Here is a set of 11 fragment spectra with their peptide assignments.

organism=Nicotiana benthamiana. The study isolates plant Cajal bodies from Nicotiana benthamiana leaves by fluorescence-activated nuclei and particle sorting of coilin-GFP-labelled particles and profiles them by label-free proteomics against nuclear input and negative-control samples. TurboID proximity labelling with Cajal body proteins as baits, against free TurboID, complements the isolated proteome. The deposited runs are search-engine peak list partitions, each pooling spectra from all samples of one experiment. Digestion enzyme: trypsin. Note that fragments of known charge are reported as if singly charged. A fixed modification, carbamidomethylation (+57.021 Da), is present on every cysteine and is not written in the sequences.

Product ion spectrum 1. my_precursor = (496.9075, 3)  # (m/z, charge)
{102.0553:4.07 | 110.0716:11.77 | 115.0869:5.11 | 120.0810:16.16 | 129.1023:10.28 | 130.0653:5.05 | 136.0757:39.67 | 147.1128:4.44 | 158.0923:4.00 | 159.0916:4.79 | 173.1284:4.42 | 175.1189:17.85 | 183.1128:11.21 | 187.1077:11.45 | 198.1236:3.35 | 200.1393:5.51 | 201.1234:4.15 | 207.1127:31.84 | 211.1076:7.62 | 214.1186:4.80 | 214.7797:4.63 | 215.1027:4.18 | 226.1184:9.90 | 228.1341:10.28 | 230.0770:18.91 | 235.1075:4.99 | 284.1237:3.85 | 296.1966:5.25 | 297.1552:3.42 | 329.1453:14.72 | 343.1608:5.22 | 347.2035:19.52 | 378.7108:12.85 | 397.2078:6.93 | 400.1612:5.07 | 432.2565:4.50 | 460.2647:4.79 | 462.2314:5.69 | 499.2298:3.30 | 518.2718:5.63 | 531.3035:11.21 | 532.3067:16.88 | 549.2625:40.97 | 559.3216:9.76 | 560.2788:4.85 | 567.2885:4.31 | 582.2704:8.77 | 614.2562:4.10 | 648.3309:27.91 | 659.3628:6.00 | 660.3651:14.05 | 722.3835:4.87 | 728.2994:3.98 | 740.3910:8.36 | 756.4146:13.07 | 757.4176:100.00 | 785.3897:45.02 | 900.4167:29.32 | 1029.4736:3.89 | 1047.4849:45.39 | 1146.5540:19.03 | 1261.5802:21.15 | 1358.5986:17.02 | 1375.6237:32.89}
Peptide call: INDVFDHVSDATR - 99%
Modifications: none | Elemental formula: C63H97N19O23 | Precursor error: +0.1 ppm | Precursor neutral mass: 1487.701 Da
What each peak is: 110.0716 is immonium H | 120.0810 is immonium F | 158.0923 is y1-NH3 | 175.1189 is y1 | 187.1077 is VS internal | 200.1393 is a2 | 211.1076 is b2-NH3 | 215.1027 is DV internal | 228.1341 is b2 | 230.0770 is ND internal | 329.1453 is NDV internal | 343.1608 is b3 | 347.2035 is y3 | 400.1612 is FDH internal | 462.2314 is y4 | 499.2298 is VFDH internal | 549.2625 is y5 | 648.3309 is y6 | 785.3897 is y7 | 900.4167 is y8 | 1029.4736 is y9-H2O | 1047.4849 is y9 | 1146.5540 is y10 | 1261.5802 is y11 | 1358.5986 is y12-NH3 | 1375.6237 is y12

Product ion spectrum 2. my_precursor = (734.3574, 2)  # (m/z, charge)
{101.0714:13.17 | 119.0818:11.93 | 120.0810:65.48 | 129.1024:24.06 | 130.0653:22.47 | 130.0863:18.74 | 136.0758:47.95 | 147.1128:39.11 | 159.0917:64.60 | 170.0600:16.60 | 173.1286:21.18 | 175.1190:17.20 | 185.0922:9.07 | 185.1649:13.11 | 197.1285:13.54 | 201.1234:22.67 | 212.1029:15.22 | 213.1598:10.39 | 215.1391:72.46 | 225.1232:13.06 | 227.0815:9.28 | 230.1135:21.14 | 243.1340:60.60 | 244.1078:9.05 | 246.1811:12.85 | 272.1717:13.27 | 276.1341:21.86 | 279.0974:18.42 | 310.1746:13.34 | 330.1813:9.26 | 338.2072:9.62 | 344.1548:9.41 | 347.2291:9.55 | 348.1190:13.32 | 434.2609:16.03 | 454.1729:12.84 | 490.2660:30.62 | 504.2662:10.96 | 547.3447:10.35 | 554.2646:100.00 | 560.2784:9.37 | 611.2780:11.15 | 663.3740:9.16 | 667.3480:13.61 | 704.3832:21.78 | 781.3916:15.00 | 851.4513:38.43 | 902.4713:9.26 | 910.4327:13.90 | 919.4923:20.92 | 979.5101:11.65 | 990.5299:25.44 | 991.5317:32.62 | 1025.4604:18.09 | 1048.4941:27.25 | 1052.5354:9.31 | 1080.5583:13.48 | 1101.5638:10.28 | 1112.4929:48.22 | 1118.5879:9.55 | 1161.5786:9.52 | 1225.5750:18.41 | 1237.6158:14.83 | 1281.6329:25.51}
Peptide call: WGGSTQFTVEEVK - 99%
Modifications: none | Elemental formula: C66H98N16O22 | Precursor error: -2.7 ppm | Precursor neutral mass: 1466.700 Da
What each peak is: 101.0714 is immonium Q | 120.0810 is immonium F | 129.1024 is y1-H2O | 130.0863 is y1-NH3 | 147.1128 is y1 | 159.0917 is immonium W | 244.1078 is b2 | 246.1811 is y2 | 504.2662 is y4 | 704.3832 is y6 | 851.4513 is y7 | 979.5101 is y8 | 1080.5583 is y9 | 1281.6329 is y12

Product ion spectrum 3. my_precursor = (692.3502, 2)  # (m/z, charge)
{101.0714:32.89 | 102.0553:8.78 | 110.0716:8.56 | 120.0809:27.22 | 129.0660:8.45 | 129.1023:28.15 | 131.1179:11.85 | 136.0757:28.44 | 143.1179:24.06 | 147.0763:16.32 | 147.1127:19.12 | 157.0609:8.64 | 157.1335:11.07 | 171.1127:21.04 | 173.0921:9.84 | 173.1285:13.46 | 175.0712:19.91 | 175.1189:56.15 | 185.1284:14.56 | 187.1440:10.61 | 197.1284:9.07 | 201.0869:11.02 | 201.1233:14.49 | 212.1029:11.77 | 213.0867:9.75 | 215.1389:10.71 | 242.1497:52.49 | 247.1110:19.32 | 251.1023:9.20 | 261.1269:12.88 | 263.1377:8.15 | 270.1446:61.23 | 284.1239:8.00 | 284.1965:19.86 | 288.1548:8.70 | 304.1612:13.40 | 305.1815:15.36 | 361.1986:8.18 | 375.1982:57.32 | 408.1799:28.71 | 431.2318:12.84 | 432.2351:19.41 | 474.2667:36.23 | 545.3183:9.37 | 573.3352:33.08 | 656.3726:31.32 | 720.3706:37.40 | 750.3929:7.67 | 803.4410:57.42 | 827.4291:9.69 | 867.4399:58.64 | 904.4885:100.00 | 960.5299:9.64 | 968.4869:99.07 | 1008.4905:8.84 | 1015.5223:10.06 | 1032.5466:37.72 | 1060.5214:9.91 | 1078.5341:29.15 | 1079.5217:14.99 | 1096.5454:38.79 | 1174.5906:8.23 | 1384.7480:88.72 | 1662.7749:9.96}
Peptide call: SSLQTFM(ox)VVAER - 99%
Modifications: oxidation on M7 | Elemental formula: C59H98N16O20S | Precursor error: -0.4 ppm | Precursor neutral mass: 1382.686 Da
What each peak is: 101.0714 is immonium Q | 102.0553 is immonium E | 120.0809 is immonium F | 147.0763 is a2 | 157.0609 is b2-H2O | 175.0712 is b2 | 175.1189 is y1 | 270.1446 is b3-H2O | 288.1548 is b3 | 304.1612 is y2 | 375.1982 is y3 | 474.2667 is y4 | 573.3352 is y5 | 656.3726 is y6-CH4SO | 720.3706 is y6 | 803.4410 is y7-CH4SO | 867.4399 is y7 | 904.4885 is y8-CH4SO | 968.4869 is y8 | 1032.5466 is y9-CH4SO | 1078.5341 is y9-H2O | 1079.5217 is y9-NH3 | 1096.5454 is y9

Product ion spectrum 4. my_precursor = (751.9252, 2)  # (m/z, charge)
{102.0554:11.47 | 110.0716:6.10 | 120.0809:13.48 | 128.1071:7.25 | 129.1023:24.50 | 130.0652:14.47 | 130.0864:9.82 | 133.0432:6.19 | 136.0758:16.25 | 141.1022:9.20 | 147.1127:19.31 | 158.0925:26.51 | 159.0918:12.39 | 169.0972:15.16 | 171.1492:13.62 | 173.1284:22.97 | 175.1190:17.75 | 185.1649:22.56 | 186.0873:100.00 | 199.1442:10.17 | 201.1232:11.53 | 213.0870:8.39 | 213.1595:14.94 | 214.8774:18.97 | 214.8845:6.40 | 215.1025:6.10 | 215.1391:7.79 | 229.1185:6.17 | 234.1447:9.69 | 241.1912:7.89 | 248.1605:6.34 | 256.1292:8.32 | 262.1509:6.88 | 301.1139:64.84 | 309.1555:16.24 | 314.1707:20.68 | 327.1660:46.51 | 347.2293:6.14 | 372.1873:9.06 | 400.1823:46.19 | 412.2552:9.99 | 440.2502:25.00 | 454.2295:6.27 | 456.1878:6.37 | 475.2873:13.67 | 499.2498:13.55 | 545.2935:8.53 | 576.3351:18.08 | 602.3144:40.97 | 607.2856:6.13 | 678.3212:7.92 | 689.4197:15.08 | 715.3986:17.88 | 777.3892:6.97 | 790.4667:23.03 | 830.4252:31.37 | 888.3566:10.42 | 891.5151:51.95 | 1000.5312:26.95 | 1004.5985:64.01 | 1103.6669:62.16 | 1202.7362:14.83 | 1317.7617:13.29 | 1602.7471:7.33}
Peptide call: NADVVLTTLTGALSK - 99%
Modifications: none | Elemental formula: C65H115N17O23 | Precursor error: +0.4 ppm | Precursor neutral mass: 1501.836 Da
What each peak is: 129.1023 is y1-H2O | 130.0864 is y1-NH3 | 147.1127 is y1 | 158.0925 is a2 | 171.1492 is VV-CO internal | 173.1284 is LS-CO internal | 185.1649 is VL-CO internal | 186.0873 is b2 | 199.1442 is VV internal | 201.1232 is LS internal | 213.1595 is VL internal | 215.1025 is DV internal | 215.1391 is LT internal | 234.1447 is y2 | 301.1139 is b3 | 314.1707 is DVV internal | 347.2293 is y3 | 372.1873 is a4 | 400.1823 is b4 | 475.2873 is y5 | 499.2498 is b5 | 576.3351 is y6 | 689.4197 is y7 | 790.4667 is y8 | 891.5151 is y9 | 1004.5985 is y10 | 1103.6669 is y11 | 1202.7362 is y12 | 1317.7617 is y13

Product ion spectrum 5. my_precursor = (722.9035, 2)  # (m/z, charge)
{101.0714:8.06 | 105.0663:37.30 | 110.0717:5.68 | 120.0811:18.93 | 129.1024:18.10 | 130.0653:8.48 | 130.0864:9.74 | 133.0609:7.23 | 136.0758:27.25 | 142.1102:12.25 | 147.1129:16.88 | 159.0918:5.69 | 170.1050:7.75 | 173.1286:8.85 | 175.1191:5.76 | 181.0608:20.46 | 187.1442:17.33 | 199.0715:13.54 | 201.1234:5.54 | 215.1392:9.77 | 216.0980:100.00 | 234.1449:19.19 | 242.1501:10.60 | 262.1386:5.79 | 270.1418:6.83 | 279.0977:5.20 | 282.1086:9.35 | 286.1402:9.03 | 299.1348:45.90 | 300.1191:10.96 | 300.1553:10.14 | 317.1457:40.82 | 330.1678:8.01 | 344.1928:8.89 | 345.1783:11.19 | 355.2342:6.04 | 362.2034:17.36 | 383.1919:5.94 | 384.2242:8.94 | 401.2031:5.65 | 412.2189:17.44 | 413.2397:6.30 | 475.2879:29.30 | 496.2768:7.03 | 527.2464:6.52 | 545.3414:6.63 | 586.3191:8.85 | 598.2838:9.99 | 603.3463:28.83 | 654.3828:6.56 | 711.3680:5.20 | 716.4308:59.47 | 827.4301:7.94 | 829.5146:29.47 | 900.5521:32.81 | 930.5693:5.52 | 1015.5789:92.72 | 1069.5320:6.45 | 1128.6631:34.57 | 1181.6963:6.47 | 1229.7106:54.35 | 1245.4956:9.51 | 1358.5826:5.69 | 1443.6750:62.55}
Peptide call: SQTIDAILQLQSK - 99%
Modifications: none | Elemental formula: C62H109N17O22 | Precursor error: -0.6 ppm | Precursor neutral mass: 1443.792 Da
What each peak is: 101.0714 is immonium Q | 129.1024 is y1-H2O | 130.0864 is y1-NH3 | 147.1129 is y1 | 187.1442 is TI-CO internal | 199.0715 is b2-NH3 | 215.1392 is TI internal | 216.0980 is b2 | 234.1449 is y2 | 242.1501 is LQ internal | 299.1348 is b3-H2O | 300.1191 is b3-NH3 | 300.1553 is IDA internal | 317.1457 is b3 | 330.1678 is TID internal | 344.1928 is y3-H2O | 345.1783 is y3-NH3 | 355.2342 is ILQ internal | 362.2034 is y3 | 401.2031 is TIDA internal | 412.2189 is b4-H2O | 413.2397 is IDAI internal | 475.2879 is y4 | 527.2464 is b5-H2O | 586.3191 is y5-NH3 | 598.2838 is b6-H2O | 603.3463 is y5 | 711.3680 is b7-H2O | 716.4308 is y6 | 829.5146 is y7 | 900.5521 is y8 | 1015.5789 is y9 | 1128.6631 is y10 | 1229.7106 is y11

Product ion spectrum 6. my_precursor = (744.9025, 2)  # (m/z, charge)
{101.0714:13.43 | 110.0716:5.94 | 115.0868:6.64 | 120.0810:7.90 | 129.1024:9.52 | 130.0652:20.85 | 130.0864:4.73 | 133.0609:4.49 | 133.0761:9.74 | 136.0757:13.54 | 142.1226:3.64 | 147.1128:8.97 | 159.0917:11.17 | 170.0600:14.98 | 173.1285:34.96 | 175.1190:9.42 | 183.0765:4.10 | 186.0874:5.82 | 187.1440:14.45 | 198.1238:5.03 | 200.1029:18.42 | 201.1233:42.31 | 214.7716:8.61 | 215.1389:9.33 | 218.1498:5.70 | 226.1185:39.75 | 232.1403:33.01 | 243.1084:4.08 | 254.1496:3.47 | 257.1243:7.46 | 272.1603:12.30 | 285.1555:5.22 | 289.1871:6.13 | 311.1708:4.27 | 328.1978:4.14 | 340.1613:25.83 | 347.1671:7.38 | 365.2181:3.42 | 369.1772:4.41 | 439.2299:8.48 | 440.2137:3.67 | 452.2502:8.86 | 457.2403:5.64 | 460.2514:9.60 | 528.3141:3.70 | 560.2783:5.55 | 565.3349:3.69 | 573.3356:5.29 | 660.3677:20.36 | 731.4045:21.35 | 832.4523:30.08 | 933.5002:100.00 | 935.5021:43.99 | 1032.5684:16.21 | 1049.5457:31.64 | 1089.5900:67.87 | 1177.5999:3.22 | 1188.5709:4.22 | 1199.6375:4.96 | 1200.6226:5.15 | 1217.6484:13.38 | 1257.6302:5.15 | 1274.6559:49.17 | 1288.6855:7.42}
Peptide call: SLAQGVTTASIIDGR - 99%
Modifications: none | Elemental formula: C62H109N19O23 | Precursor error: -2.6 ppm | Precursor neutral mass: 1487.790 Da
What each peak is: 101.0714 is immonium Q | 173.1285 is a2 | 175.1190 is y1 | 186.0874 is QG internal | 200.1029 is AQ internal | 201.1233 is b2 | 232.1403 is y2 | 254.1496 is b3-H2O | 257.1243 is AQG internal | 272.1603 is b3 | 285.1555 is QGV internal | 347.1671 is y3 | 439.2299 is b5-H2O | 440.2137 is b5-NH3 | 457.2403 is b5 | 460.2514 is y4 | 573.3356 is y5 | 660.3677 is y6 | 731.4045 is y7 | 832.4523 is y8 | 933.5002 is y9 | 1032.5684 is y10 | 1089.5900 is y11 | 1199.6375 is y12-H2O | 1200.6226 is y12-NH3 | 1217.6484 is y12 | 1288.6855 is y13

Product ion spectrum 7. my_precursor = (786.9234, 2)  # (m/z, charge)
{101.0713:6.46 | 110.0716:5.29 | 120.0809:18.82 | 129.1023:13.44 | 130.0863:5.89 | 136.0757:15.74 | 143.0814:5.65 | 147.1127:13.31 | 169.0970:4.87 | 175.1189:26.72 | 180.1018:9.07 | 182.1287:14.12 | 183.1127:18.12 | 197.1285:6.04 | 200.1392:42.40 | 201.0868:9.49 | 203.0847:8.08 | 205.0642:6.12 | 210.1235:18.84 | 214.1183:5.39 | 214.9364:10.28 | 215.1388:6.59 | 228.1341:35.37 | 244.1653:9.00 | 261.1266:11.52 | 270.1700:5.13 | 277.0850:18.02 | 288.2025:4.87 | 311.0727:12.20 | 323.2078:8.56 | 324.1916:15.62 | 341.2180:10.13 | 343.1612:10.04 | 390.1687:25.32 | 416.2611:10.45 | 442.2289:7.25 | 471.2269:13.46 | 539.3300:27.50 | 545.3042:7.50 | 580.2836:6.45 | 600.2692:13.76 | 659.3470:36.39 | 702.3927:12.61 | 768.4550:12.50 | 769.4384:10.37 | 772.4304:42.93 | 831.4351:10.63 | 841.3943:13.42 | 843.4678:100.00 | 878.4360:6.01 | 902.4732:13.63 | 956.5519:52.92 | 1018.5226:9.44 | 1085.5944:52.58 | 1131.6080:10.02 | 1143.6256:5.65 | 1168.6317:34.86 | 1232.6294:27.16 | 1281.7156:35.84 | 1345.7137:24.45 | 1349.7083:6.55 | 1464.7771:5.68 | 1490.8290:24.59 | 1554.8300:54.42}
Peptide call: QVIM(ox)ELALNEQLR - 99%
Modifications: oxidation on M4 | Elemental formula: C67H117N19O22S | Precursor error: -1.2 ppm | Precursor neutral mass: 1571.832 Da
What each peak is: 101.0713 is a1 | 175.1189 is y1 | 200.1392 is a2 | 210.1235 is b2-H2O | 228.1341 is b2 | 261.1266 is IM(ox) internal | 277.0850 is M(ox)E internal | 288.2025 is y2 | 323.2078 is b3-H2O | 324.1916 is b3-NH3 | 341.2180 is b3 | 390.1687 is IM(ox)E internal | 416.2611 is y3 | 471.2269 is b4-NH3 | 545.3042 is y4 | 600.2692 is b5-NH3 | 659.3470 is y5 | 772.4304 is y6 | 843.4678 is y7 | 956.5519 is y8 | 1085.5944 is y9 | 1168.6317 is y10-CH4SO | 1232.6294 is y10 | 1281.7156 is y11-CH4SO | 1345.7137 is y11

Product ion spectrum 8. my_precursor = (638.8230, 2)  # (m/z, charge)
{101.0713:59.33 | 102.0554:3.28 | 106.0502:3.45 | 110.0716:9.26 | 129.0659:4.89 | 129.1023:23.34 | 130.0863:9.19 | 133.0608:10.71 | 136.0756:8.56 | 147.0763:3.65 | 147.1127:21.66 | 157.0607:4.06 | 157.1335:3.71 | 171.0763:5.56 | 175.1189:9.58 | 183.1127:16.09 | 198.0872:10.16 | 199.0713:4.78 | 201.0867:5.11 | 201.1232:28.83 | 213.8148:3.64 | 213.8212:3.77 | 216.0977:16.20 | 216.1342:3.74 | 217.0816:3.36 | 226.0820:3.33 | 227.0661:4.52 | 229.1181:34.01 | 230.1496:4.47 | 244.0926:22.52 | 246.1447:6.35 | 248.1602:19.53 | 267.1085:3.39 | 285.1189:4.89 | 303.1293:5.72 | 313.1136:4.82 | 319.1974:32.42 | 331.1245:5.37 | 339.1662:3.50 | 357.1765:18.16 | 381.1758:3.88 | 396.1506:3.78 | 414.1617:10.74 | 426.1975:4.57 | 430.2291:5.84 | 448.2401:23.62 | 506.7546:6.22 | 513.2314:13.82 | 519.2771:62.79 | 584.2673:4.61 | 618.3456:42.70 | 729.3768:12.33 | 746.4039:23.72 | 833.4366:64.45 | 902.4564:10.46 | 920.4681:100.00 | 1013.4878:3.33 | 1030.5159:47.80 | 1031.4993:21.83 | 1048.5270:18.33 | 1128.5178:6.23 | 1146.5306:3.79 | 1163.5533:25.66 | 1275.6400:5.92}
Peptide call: LDQSSQVAEATK - 99%
Modifications: none | Elemental formula: C52H89N15O22 | Precursor error: +0.6 ppm | Precursor neutral mass: 1275.631 Da
What each peak is: 101.0713 is immonium Q | 102.0554 is immonium E | 129.1023 is y1-H2O | 130.0863 is y1-NH3 | 147.1127 is y1 | 198.0872 is QS-H2O internal | 201.0867 is AE internal | 201.1232 is a2 | 216.0977 is QS internal | 229.1181 is b2 | 230.1496 is y2-H2O | 244.0926 is DQ internal | 248.1602 is y2 | 285.1189 is QSS-H2O internal | 303.1293 is QSS internal | 313.1136 is DQS-H2O internal | 319.1974 is y3 | 331.1245 is DQS internal | 339.1662 is b3-H2O | 357.1765 is b3 | 426.1975 is b4-H2O | 430.2291 is y4-H2O | 448.2401 is y4 | 513.2314 is b5-H2O | 519.2771 is y5 | 618.3456 is y6 | 729.3768 is y7-NH3 | 746.4039 is y7 | 833.4366 is y8 | 902.4564 is y9-H2O | 920.4681 is y9 | 1030.5159 is y10-H2O | 1031.4993 is y10-NH3 | 1048.5270 is y10 | 1146.5306 is y11-NH3 | 1163.5533 is y11

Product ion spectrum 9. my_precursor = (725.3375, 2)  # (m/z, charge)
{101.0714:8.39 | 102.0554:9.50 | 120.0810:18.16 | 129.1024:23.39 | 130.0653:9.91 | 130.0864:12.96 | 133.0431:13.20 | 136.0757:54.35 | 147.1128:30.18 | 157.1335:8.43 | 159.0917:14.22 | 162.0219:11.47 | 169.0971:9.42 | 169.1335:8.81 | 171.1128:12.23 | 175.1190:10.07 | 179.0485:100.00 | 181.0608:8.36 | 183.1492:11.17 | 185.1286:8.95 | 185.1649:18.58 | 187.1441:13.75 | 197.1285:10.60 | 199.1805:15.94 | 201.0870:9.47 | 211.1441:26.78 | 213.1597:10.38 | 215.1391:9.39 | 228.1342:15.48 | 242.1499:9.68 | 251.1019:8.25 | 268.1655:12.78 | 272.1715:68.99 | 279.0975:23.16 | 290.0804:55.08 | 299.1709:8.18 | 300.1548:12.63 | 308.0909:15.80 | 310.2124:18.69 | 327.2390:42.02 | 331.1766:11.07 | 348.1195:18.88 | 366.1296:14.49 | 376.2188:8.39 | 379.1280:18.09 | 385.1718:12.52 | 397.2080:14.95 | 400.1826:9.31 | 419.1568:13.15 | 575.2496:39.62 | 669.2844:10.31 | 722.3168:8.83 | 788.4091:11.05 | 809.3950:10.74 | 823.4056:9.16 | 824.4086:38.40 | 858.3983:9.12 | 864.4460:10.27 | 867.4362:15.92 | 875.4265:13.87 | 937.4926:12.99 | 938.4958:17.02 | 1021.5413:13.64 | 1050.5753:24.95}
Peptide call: LGDNIGSAFPVAEC - 99%
Modifications: only the fixed ones | Elemental formula: C62H96N16O22S | Precursor error: -0.1 ppm | Precursor neutral mass: 1448.660 Da
What each peak is: 102.0554 is immonium E | 120.0810 is immonium F | 133.0431 is immonium C(cam) | 171.1128 is b2 | 179.0485 is y1 | 268.1655 is PVA internal | 290.0804 is y2-H2O | 300.1548 is VAE internal | 308.0909 is y2 | 379.1280 is y3 | 397.2080 is PVAE internal | 400.1826 is b4 | 575.2496 is y5 | 722.3168 is y6 | 858.3983 is b9-NH3 | 875.4265 is b9

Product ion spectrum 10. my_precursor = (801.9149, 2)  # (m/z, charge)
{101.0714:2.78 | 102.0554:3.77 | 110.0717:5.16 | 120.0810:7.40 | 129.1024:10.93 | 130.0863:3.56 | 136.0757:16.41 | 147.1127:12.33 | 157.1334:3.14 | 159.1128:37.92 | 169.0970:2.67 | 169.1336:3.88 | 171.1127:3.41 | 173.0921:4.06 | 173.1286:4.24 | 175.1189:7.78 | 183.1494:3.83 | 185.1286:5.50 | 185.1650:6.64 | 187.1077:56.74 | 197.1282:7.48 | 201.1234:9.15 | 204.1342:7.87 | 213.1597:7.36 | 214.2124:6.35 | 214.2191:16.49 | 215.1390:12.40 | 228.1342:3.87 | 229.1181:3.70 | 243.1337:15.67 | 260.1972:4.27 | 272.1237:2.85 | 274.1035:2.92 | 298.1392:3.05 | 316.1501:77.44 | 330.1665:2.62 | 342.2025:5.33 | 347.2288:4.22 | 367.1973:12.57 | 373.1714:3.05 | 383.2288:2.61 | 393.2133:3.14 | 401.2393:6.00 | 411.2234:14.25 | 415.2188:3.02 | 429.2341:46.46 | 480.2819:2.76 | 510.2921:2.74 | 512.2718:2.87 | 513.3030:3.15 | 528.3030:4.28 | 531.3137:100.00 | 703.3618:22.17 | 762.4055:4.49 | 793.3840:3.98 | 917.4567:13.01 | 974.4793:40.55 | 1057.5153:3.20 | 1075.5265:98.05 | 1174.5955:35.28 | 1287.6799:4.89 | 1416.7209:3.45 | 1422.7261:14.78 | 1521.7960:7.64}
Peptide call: SVELVTGDVGDPSSLK - 99%
Modifications: none | Elemental formula: C68H115N17O27 | Precursor error: +0.3 ppm | Precursor neutral mass: 1601.815 Da
What each peak is: 102.0554 is immonium E | 129.1024 is y1-H2O | 130.0863 is y1-NH3 | 147.1127 is y1 | 159.1128 is a2 | 169.0970 is b2-H2O | 173.1286 is VT-CO internal | 185.1650 is LV-CO internal | 187.1077 is b2 | 201.1234 is VT internal | 213.1597 is LV internal | 215.1390 is EL-CO internal | 229.1181 is VE internal | 243.1337 is EL internal | 260.1972 is y2 | 272.1237 is GDV internal | 274.1035 is TGD internal | 298.1392 is b3-H2O | 316.1501 is b3 | 342.2025 is VEL internal | 347.2288 is y3 | 373.1714 is VTGD internal | 401.2393 is a4 | 411.2234 is b4-H2O | 429.2341 is b4 | 510.2921 is b5-H2O | 513.3030 is y5-H2O | 528.3030 is b5 | 531.3137 is y5 | 703.3618 is y7 | 917.4567 is y9 | 974.4793 is y10 | 1057.5153 is y11-H2O | 1075.5265 is y11 | 1174.5955 is y12 | 1287.6799 is y13 | 1416.7209 is y14

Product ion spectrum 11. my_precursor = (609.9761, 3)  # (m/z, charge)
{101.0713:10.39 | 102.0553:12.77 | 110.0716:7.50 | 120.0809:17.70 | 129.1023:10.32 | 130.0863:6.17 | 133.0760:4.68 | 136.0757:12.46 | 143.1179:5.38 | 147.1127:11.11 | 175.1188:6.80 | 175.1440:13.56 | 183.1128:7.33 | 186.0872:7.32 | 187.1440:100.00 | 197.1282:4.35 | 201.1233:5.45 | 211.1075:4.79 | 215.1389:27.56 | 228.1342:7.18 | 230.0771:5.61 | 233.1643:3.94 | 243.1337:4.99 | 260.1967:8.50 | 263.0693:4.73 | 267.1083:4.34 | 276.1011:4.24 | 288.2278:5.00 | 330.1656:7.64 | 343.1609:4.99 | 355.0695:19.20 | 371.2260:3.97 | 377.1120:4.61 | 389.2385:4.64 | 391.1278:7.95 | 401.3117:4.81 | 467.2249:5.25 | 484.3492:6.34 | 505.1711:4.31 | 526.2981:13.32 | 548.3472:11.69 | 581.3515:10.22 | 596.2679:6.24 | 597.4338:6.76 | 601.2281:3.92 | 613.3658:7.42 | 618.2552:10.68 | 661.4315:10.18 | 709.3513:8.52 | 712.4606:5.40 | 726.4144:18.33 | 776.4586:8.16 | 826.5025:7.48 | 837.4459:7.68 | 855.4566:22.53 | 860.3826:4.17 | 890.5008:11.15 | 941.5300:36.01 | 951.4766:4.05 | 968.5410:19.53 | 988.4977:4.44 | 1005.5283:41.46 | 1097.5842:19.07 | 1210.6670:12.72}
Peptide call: INDM(ox)QLEIESLHELK - 99%
Modifications: oxidation on M4 | Elemental formula: C78H130N20O28S | Precursor error: -1.1 ppm | Precursor neutral mass: 1826.906 Da
What each peak is: 101.0713 is immonium Q | 102.0553 is immonium E | 110.0716 is immonium H | 129.1023 is y1-H2O | 130.0863 is y1-NH3 | 147.1127 is y1 | 211.1075 is b2-NH3 | 228.1342 is b2 | 260.1967 is y2 | 330.1656 is IES internal | 343.1609 is b3 | 371.2260 is y3-H2O | 377.1120 is NDM(ox) internal | 389.2385 is y3 | 391.1278 is DM(ox)Q internal | 467.2249 is ESLH internal | 505.1711 is NDM(ox)Q internal | 526.2981 is y4 | 601.2281 is b5-NH3 | 618.2552 is b5 | 726.4144 is y6 | 837.4459 is y7-H2O | 855.4566 is y7 | 860.3826 is b7 | 968.5410 is y8 | 1097.5842 is y9 | 1210.6670 is y10